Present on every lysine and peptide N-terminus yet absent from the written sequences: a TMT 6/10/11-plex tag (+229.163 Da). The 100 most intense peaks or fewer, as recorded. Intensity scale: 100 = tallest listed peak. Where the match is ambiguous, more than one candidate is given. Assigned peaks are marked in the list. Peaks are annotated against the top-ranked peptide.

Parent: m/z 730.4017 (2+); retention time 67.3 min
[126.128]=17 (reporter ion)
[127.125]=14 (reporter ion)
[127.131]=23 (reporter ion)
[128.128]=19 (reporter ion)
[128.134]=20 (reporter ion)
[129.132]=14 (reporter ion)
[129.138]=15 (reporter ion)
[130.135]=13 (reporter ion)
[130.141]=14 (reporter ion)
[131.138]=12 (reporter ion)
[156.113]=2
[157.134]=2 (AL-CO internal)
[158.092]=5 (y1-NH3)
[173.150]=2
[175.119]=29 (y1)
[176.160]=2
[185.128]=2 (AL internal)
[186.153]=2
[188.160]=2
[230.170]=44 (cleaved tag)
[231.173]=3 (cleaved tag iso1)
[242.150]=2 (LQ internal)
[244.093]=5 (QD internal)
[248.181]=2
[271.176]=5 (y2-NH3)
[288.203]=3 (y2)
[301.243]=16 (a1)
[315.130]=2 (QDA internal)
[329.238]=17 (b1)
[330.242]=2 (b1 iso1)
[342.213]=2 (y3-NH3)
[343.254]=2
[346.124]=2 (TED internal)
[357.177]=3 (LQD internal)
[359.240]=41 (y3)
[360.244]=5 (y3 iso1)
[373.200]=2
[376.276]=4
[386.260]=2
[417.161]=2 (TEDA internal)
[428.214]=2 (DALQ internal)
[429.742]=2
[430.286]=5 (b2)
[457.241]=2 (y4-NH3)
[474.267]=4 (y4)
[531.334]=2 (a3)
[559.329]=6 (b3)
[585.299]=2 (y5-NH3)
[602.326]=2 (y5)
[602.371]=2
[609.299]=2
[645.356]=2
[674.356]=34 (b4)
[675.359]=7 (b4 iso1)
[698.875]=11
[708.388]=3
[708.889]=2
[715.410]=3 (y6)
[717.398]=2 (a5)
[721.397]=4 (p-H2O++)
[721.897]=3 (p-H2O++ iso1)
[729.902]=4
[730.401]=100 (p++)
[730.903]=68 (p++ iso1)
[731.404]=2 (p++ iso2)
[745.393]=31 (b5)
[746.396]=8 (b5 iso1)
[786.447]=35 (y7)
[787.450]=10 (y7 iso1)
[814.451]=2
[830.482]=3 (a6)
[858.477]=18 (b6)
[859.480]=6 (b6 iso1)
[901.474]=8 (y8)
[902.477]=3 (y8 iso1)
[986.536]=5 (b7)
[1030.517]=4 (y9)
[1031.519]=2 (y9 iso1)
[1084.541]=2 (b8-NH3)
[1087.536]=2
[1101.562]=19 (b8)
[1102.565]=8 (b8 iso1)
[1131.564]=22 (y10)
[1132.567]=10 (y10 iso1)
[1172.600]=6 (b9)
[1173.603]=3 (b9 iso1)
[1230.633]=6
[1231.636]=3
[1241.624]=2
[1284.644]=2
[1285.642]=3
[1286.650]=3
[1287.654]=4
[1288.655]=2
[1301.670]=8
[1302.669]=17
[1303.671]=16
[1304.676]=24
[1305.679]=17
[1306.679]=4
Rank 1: VTEDALQDALR
ID confidence: 0.99
Mods: only the fixed ones
Share of listed intensity explained: 83%
Cleavages seen: 10 of 10
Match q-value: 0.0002
Protein's organism: Drosophila melanogaster
Measured neutral mass: 1458.789 Da
Residues whose order the peaks leave open: none

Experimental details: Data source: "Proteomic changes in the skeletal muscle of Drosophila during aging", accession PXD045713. The origin of the sample is Drosophila melanogaster. Sample details: run type: fraction series; strain: w1118; material: thorax (skeletal muscle), male; mixed conditions: age 1 week and 8 weeks; fraction: 8. Protease: trypsin. Data were collected with HCD fragmentation on Orbitrap Fusion.